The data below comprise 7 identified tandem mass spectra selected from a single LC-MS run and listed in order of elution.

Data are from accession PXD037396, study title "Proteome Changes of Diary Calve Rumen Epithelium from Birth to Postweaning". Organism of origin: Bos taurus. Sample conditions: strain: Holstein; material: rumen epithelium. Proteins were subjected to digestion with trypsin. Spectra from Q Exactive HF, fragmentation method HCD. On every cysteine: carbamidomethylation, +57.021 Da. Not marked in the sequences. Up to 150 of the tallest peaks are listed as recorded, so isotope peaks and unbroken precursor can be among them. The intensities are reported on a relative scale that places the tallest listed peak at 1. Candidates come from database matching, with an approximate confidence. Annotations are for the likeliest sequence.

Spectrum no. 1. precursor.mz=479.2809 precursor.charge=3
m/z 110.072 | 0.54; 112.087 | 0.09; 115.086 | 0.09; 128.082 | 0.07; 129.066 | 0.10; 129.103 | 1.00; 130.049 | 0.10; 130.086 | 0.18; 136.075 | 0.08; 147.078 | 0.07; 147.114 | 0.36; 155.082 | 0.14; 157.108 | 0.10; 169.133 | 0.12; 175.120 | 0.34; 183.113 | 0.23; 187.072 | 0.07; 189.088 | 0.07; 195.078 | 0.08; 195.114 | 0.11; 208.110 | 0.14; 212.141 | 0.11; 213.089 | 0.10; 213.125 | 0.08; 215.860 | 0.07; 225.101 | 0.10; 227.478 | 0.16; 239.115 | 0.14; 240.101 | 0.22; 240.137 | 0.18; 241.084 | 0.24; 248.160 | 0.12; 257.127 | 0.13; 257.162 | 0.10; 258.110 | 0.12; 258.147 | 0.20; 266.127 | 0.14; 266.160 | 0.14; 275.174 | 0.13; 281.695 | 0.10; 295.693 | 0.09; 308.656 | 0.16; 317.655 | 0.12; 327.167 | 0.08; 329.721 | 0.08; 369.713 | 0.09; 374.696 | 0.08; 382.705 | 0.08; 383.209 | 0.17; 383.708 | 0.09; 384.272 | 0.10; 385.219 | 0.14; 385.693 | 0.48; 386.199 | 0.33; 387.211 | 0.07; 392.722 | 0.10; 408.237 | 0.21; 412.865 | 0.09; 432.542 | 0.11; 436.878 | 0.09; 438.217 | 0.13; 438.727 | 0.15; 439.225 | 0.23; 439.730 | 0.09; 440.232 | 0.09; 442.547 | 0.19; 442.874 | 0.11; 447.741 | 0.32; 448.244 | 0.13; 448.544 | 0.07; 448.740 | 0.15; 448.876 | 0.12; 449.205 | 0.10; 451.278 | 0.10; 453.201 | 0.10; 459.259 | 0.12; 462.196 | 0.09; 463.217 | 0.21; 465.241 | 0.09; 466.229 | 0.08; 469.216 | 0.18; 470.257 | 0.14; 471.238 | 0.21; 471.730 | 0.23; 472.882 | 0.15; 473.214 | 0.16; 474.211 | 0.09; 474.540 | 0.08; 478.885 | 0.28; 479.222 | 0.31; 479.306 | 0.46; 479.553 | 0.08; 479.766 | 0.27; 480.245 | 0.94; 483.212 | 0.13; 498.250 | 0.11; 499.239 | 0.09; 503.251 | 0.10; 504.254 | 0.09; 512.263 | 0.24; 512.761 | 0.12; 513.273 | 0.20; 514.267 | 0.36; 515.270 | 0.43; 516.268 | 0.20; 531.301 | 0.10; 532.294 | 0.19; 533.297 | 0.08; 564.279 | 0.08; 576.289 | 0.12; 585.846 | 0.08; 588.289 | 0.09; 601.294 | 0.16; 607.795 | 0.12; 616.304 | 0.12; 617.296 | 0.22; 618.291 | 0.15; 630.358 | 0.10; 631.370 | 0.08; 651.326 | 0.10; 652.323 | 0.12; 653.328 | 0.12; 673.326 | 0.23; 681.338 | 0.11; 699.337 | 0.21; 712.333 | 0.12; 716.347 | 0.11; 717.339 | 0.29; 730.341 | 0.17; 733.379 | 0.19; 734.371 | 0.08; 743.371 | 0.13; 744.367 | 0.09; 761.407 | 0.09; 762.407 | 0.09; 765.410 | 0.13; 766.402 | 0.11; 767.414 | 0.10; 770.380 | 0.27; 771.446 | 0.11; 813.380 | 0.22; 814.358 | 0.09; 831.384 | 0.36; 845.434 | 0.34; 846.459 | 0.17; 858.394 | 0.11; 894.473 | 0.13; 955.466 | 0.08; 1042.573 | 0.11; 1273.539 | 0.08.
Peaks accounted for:
ion	m/z
y(1)	147.114
y(2)	248.160
y(6)	733.379
y(7)	846.459
y(9)	1042.573
y(10) 2+	585.846
b(2)	266.160
b(5) 2+	295.693
y(1)-H2O	129.103
y(1)-NH3	130.086
y(6)-NH3	716.347
y(9)-NH3 2+	513.273
b(7)-NH3 2+	408.237
imm H	110.072
Best hit: KHKPVLEEQVTK
Probability correct: 0.90
Lower-ranked matches: none in contention
Molecular formula: C64H110N18O19 | Protein: Kinectin 1 (KTN1, A0AAA9SFW6) | Residues: 120-131

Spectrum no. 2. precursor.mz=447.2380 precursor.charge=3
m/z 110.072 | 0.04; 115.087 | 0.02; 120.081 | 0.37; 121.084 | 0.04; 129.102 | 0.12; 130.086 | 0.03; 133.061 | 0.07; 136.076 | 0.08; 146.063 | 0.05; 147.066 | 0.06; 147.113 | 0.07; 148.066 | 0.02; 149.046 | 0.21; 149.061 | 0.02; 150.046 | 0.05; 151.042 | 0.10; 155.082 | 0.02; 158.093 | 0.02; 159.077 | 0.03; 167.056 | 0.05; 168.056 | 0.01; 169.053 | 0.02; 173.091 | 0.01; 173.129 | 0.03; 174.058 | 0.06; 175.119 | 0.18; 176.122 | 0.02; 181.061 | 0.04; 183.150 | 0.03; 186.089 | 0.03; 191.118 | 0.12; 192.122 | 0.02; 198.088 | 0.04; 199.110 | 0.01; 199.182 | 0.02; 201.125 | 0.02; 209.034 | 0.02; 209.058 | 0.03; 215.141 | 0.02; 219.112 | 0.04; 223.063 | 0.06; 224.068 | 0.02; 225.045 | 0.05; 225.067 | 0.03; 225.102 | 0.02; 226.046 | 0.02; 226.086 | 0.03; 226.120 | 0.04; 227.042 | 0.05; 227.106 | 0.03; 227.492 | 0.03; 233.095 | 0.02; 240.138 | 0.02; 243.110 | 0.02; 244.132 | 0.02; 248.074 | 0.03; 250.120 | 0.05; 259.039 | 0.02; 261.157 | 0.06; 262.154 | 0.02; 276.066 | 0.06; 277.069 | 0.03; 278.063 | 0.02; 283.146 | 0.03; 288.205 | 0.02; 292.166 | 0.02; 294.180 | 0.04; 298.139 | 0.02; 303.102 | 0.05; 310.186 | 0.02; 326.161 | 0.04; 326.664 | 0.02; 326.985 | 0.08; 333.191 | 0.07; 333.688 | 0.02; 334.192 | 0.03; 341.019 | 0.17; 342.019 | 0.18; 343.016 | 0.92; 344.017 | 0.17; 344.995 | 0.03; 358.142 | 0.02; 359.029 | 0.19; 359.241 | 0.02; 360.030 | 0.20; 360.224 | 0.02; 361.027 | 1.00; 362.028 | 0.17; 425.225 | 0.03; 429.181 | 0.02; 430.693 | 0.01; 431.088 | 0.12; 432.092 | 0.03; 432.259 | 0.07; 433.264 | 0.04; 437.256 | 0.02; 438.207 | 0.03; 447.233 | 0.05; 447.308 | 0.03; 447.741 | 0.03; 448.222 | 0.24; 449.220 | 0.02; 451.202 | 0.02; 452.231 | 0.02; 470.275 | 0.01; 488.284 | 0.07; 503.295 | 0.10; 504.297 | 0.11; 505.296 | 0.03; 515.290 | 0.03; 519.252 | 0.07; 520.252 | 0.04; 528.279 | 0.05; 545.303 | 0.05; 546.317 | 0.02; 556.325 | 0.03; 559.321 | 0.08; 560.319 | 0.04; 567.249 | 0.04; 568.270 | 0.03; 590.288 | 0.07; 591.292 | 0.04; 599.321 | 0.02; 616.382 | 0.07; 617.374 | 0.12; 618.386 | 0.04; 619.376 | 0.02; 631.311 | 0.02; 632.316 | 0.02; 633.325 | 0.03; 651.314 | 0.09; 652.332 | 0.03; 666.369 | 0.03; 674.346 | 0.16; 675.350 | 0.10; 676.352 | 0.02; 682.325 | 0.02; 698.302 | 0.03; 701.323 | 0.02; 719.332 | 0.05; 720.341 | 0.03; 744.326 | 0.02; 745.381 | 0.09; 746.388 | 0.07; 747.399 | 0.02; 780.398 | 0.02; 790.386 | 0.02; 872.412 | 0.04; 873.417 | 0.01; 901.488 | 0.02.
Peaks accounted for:
ion	m/z
y(1)	147.113
y(2)	261.157
y(3)	360.224
y(4)	488.284
y(5)	545.303
y(8)	901.488
y(9) 2+	515.290
b(4)	568.270
b(5)	682.325
y(1)-H2O	129.102
y(1)-NH3	130.086
y(2)-NH3	244.132
y(4)-H2O	470.275
y(5)-NH3	528.279
a(2)	283.146
imm F	120.081
imm Y	136.076
imm F M+1	121.084
Best hit: FYKENLGQVNK
Probability correct: 0.90
Lower-ranked matches: none in contention
Molecular formula: C61H94N16O18 | Protein: Epoxide hydrolase 1 (EPHX1, A0A3Q1M9R4) | Residues: 431-441

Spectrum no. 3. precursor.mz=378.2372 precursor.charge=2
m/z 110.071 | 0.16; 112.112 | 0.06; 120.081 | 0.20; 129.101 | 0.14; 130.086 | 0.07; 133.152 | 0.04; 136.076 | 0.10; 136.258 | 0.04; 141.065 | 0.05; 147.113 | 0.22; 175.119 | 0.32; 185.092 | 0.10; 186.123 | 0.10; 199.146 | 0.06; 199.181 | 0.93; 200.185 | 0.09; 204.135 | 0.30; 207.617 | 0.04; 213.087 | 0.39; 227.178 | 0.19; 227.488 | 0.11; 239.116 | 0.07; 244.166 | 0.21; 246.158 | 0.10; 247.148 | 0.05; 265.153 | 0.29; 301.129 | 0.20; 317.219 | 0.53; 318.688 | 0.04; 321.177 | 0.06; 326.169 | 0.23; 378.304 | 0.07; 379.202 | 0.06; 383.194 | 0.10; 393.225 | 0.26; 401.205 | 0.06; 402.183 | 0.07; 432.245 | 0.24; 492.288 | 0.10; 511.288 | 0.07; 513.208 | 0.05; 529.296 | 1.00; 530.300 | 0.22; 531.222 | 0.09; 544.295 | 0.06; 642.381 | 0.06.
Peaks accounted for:
ion	m/z
y(1)	147.113
y(3)	317.219
y(4)	432.245
y(5)	529.296
y(5) 2+	265.153
y(6)	642.381
b(2)	227.178
y(1)-H2O	129.101
y(1)-NH3	130.086
y(4)-H2O 2+	207.617
y(5)-H2O	511.288
b(5)-H2O	492.288
a(2)	199.181
int. PD-CO	185.092
int. PD	213.087
int. IPD	326.169
int. PDAV	383.194
a(2) M+1	200.185
y(5) M+1	530.300
Best hit: LIPDAVK
Probability correct: 0.98
Lower-ranked matches: none in contention
Molecular formula: C35H62N8O10 | Protein: Beta-arrestin-1 (ARRB1, A0A3Q1LPK1) | Residues: 9-15

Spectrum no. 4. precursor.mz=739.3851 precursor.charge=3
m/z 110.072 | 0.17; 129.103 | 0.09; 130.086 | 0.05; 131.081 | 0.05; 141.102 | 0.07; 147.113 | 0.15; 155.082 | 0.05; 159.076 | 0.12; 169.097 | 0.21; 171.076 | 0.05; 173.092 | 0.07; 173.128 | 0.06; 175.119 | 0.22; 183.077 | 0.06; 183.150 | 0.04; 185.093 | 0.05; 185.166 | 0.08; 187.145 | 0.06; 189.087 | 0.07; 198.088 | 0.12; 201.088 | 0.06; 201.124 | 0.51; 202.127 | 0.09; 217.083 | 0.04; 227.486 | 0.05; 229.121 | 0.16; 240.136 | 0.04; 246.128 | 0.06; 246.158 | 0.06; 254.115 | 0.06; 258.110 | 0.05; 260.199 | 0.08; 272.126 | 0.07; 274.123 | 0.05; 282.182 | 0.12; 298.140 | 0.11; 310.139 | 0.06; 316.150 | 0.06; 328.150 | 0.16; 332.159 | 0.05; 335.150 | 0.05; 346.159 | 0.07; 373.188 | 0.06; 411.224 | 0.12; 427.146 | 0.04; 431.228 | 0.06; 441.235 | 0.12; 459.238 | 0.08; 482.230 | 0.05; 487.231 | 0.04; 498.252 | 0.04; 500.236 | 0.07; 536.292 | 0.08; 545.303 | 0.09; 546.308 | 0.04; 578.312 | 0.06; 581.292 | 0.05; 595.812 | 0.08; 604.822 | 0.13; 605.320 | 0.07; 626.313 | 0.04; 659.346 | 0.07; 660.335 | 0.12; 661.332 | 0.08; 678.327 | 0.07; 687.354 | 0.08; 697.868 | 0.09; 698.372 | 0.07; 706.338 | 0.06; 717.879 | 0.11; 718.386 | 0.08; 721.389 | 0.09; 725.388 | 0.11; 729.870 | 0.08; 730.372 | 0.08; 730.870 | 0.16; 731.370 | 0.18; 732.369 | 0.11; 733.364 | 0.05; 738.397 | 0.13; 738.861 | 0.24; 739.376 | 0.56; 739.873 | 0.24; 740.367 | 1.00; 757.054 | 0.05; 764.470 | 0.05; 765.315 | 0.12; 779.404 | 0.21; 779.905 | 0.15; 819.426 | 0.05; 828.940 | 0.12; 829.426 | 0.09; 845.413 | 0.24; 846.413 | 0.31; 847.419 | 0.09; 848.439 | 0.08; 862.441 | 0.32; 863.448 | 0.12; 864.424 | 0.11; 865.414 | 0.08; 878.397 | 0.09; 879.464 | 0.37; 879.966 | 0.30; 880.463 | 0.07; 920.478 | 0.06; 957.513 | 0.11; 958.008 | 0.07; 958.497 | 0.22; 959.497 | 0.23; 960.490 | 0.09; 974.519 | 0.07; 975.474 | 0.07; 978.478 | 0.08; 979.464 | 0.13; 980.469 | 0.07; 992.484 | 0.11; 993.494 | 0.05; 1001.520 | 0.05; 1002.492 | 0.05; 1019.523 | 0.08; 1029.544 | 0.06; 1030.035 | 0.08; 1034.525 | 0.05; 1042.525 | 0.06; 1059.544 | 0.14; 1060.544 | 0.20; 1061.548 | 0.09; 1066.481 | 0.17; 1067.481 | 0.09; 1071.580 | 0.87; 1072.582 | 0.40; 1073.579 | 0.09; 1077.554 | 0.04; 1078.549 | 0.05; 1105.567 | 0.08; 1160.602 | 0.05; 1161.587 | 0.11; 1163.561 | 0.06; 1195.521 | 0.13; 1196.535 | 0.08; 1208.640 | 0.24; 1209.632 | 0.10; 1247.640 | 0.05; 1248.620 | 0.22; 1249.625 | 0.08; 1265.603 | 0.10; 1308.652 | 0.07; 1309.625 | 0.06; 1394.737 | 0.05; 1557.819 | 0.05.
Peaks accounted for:
ion	m/z
y(1)	175.119
y(9)	974.519
y(10)	1071.580
y(10) 2+	536.292
y(11)	1208.640
y(11) 2+	604.822
y(13)	1394.737
y(13) 2+	697.868
y(14)	1557.819
y(14) 2+	779.404
y(15) 2+	828.940
y(16) 2+	879.464
y(18) 2+	957.513
y(20) 2+	1029.544
b(2)	159.076
b(8)	659.346
y(11)-H2O 2+	595.812
y(17)-NH3 2+	920.478
b(3)-H2O	198.088
a(2)	131.081
int. YSVH	487.231
imm H	110.072
y(11) 2+ M+1	605.320
y(13) 2+ M+1	698.372
y(14) 2+ M+1	779.905
y(16) 2+ M+1	879.966
y(16) 2+ M+2	880.463
y(18) 2+ M+1	958.008
y(10) M+1	1072.582
y(10) M+2	1073.579
Best hit: ASGSGVTVYSVHPGTVNSELVR
Probability correct: 0.90
Lower-ranked matches: none in contention
Molecular formula: C95H154N28O33 | Protein: NADP-retinol dehydrogenase (RDH11, A0AAA9T8I6) | Residues: 339-360

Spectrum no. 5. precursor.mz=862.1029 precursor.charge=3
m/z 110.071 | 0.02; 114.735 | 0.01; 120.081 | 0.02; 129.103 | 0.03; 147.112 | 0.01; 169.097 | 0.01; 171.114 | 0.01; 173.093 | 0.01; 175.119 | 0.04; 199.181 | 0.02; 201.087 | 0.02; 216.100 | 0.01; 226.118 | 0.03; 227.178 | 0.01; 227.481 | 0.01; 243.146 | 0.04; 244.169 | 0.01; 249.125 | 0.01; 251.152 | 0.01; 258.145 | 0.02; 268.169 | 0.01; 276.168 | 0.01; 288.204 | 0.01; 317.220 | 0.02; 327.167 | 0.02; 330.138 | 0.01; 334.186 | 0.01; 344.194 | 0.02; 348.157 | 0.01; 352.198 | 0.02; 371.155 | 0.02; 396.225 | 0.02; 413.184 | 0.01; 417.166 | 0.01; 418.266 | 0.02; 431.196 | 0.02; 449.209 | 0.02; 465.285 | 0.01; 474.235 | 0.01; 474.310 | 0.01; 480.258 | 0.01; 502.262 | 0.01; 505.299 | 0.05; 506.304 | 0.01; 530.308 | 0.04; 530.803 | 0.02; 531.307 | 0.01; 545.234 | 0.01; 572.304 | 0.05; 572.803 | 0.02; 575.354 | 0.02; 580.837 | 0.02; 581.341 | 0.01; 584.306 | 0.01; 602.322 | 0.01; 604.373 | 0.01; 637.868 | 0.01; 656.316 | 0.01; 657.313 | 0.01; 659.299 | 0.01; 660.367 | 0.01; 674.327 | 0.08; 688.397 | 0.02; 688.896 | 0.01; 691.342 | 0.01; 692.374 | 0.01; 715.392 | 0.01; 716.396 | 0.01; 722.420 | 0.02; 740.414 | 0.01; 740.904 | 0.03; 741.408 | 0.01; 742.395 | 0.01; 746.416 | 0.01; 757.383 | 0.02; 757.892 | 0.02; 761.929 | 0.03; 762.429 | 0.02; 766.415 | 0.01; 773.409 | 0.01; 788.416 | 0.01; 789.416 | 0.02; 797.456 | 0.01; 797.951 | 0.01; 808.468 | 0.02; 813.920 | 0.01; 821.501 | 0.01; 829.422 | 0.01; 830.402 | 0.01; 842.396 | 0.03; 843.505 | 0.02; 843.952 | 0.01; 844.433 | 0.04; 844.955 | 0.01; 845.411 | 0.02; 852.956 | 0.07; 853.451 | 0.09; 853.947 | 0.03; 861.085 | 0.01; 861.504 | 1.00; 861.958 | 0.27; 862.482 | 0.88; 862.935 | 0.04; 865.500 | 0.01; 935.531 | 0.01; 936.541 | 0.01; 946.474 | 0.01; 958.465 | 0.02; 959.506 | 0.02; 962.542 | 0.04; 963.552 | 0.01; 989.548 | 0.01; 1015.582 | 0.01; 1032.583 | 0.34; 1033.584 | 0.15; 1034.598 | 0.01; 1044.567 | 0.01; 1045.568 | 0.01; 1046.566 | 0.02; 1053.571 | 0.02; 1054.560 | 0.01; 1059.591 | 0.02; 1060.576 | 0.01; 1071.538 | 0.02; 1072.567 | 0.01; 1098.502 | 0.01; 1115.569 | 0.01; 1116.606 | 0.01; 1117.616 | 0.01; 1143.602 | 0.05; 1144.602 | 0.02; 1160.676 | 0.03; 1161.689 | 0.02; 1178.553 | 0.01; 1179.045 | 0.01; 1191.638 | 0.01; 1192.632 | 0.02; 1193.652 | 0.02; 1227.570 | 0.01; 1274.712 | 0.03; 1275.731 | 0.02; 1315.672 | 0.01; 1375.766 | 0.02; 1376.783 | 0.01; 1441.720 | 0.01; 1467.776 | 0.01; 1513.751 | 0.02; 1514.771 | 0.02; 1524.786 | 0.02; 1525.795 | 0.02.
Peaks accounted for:
ion	m/z
y(1)	175.119
y(2)	288.204
y(5)	660.367
y(6)	789.416
y(8)	959.506
y(8) 2+	480.258
y(9)	1046.566
y(10)	1143.602
y(10) 2+	572.304
y(12)	1315.672
y(14)	1513.751
y(14) 2+	757.383
y(15) 2+	813.920
b(3)	352.198
b(4)	465.285
b(6)	742.395
b(7)	829.422
b(8)	958.465
b(9)	1071.538
b(13)	1441.720
y(22)-NH3 2+	1227.570
b(3)-H2O	334.186
imm H	110.071
y(10) 2+ M+1	572.803
y(10) M+1	1144.602
Best hit: ITHLNYSELPTGDPSGIEKDELR
Probability correct: 0.99
Lower-ranked matches: none in contention
Molecular formula: C112H178N30O40 | Protein: Protein LRATD1 (LRATD1, Q3ZCA1) | Residues: 8-30
Likely interfering peptide: EAFTNKPNVFTVVTR [z=2] - b(2) 201.087, y(2) 276.168, b(3) 348.157, y(5) 575.354, b(6) 691.342, y(6) 722.420, y(8) 935.531, y(9) 1032.583, y(10) 1160.676, y(12) 1375.766

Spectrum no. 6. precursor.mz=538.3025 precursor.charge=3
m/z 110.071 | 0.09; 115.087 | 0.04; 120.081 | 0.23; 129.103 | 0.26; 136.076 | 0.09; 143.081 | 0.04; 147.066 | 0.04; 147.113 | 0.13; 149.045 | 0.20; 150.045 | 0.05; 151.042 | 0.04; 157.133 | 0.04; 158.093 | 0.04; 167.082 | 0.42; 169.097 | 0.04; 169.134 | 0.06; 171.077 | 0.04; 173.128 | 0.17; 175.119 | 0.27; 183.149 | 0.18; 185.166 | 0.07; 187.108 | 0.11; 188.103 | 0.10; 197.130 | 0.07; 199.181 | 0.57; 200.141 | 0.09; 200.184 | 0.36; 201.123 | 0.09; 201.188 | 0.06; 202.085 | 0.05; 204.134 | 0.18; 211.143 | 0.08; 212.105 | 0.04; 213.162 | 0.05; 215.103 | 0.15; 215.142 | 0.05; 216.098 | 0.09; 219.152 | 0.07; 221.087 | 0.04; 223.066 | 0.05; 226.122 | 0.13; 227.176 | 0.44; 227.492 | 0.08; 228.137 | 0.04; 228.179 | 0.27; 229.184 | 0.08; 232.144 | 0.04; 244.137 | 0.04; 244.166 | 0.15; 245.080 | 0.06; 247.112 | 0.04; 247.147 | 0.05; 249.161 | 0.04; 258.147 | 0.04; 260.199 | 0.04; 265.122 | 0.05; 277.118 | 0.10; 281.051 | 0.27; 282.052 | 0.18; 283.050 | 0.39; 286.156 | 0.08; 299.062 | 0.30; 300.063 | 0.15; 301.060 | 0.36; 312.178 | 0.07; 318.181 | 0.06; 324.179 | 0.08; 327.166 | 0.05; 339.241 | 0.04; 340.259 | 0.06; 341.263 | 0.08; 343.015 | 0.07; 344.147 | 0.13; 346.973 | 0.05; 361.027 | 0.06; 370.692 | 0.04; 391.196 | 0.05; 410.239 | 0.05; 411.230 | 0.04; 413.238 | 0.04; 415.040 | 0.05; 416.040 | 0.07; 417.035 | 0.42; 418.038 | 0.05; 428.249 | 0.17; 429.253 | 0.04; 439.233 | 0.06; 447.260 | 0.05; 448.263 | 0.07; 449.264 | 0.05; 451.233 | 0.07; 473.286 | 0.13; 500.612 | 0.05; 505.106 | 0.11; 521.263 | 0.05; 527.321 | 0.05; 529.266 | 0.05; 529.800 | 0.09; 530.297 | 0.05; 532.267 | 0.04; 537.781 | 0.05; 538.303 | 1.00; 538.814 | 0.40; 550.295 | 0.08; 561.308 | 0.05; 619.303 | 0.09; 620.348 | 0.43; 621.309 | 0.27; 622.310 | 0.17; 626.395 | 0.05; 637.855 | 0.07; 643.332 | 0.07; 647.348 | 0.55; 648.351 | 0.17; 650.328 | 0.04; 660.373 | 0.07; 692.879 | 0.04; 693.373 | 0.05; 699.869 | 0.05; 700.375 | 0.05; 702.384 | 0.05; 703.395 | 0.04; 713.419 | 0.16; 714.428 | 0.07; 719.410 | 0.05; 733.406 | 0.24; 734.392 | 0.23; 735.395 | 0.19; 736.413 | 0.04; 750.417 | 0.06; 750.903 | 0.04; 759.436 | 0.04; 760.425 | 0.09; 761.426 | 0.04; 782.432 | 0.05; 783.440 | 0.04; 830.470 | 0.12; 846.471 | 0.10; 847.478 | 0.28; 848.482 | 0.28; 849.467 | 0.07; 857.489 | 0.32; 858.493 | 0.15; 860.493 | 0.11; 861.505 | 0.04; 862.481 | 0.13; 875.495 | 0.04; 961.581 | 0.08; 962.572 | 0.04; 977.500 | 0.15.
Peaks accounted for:
ion	m/z
y(1)	175.119
y(3)	451.233
y(3) 2+	226.122
y(4)	550.295
y(5)	647.348
y(5) 2+	324.179
y(6)	760.425
y(7)	857.489
y(11) 2+	637.855
y(13) 2+	750.417
b(2)	211.143
y(1)-NH3	158.093
y(2)-H2O	286.156
y(12)-H2O 2+	692.879
y(12)-NH3 2+	693.373
a(2)	183.149
precursor 3+	538.303
imm F	120.081
y(5) M+1	648.351
y(6) M+1	761.426
y(7) M+1	858.493
Best hit: LPQTGMKPLPVFER
Probability correct: 0.99
Lower-ranked matches: none in contention
Molecular formula: C74H121N19O19S | Protein: Nesprin-2 (SYNE2, F1MF78) | Residues: 3963-3976
Likely interfering peptide: VDEIFGQLR [z=2] - b(2) 215.103, b(3) 344.147, y(4) 473.286, y(5) 620.348, y(7) 862.481, y(8) 977.500

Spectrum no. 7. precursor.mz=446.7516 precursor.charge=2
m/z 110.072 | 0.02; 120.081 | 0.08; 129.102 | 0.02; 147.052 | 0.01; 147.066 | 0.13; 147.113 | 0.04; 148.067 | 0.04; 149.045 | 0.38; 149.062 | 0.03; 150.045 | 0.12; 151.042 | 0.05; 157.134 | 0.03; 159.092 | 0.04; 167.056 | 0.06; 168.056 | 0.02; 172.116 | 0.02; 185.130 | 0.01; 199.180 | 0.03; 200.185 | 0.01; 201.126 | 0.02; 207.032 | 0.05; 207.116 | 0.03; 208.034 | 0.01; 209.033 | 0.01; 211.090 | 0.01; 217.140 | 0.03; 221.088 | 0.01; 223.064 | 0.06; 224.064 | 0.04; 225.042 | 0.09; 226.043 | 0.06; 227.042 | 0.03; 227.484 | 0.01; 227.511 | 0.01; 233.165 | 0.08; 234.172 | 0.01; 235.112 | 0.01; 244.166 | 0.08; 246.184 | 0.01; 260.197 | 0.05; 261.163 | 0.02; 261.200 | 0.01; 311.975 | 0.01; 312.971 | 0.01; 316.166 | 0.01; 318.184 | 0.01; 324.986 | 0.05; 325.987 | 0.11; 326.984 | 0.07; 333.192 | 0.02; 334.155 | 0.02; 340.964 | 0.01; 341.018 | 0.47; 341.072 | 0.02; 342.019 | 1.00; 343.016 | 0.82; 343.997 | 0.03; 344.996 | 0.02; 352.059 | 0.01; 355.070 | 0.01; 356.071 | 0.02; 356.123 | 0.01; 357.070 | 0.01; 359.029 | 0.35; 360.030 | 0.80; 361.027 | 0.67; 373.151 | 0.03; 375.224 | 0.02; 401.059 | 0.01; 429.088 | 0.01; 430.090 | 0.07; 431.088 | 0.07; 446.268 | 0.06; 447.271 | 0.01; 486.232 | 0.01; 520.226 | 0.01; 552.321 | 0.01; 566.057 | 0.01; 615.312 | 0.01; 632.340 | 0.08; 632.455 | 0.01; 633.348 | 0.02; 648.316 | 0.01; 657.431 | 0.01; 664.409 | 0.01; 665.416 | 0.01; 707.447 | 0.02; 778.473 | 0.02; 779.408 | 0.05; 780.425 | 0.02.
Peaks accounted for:
ion	m/z
y(1)	147.113
y(2)	260.197
y(3)	375.224
y(5)	632.340
y(6)	779.408
b(2)	261.163
y(1)-H2O	129.102
y(5)-NH3	615.312
a(2)	233.165
imm F	120.081
imm W	159.092
y(2) M+1	261.200
y(5) M+1	633.348
Best hit: IFWADLK
Probability correct: 0.90
Lower-ranked matches: none in contention
Molecular formula: C45H65N9O10 | Protein: Transferrin receptor protein 1 (TFRC, A0AAA9U1C1) | Residues: 166-172